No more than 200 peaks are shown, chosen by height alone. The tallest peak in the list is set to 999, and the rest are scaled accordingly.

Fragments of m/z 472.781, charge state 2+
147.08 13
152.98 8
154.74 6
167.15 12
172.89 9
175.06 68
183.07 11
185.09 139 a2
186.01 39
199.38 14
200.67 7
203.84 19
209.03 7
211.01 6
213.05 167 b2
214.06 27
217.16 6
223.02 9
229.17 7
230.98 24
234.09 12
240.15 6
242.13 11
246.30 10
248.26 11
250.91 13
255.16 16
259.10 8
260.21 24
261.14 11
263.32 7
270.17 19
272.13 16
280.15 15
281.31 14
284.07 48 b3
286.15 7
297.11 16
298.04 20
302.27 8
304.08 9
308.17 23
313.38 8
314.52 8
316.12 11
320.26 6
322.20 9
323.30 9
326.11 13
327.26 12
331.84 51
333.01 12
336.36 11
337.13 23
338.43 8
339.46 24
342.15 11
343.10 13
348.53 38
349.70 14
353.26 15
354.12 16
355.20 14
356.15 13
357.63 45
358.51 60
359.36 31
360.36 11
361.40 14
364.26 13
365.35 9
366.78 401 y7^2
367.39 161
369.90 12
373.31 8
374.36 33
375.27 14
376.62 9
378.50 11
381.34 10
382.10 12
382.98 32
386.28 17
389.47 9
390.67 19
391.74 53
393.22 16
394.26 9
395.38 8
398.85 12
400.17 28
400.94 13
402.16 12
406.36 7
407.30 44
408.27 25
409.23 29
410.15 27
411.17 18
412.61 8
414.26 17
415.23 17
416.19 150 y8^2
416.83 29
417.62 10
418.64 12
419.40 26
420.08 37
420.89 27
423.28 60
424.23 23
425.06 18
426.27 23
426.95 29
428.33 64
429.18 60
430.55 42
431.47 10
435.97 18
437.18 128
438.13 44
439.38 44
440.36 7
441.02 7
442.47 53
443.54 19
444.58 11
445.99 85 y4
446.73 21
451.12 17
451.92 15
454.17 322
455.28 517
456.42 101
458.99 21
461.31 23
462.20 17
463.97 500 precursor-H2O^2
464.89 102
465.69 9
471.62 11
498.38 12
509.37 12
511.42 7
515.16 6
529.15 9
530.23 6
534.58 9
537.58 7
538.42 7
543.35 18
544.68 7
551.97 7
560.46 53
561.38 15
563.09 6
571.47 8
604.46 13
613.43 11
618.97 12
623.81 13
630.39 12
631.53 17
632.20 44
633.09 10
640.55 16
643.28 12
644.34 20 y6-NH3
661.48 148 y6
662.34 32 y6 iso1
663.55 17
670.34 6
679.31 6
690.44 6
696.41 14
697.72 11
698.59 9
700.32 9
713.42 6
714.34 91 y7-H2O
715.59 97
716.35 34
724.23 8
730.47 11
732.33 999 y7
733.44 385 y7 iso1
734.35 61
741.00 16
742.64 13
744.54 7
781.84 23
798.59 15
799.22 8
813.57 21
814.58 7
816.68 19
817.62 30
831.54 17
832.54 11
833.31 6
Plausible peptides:
1. IVATNNKGK | high, 99%
Modifications: none; Molecular formula: C40H73N13O13; Backbone bonds with an ion: 4 of 8; Species: Mus musculus; Measured neutral mass: 943.547 Da

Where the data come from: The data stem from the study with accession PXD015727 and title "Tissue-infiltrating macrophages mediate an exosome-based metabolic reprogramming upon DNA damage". Taxon: Mus musculus. Conditions of this sample: run type: fraction series; material: bone marrow-derived macrophage conditioned medium; medium: serum-free medium; time: 24 hours culture; extract: SDS-PAGE gel slices, in-gel trypsin digest. The digesting enzyme was trypsin. Data were collected on LTQ Orbitrap. Expect fragment mass errors of up to 0.5 m/z.